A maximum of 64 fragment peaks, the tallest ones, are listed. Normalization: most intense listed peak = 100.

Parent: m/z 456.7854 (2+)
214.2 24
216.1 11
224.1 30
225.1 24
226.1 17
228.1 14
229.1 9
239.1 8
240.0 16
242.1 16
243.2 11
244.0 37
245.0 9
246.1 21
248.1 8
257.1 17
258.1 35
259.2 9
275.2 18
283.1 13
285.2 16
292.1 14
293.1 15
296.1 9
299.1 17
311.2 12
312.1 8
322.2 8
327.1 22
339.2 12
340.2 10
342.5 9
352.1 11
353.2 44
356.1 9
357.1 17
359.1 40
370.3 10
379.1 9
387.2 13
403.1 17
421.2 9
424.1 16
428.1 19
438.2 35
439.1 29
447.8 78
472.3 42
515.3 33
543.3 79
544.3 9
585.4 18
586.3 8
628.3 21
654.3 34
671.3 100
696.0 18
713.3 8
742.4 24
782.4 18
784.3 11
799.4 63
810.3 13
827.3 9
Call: not identified

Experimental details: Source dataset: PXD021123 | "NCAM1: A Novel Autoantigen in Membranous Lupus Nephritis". The sample was obtained from Homo sapiens. Enzyme used for proteolysis: trypsin. Instrument = Orbitrap Fusion Lumos. MS2 resolution: low (0.5 m/z tolerance).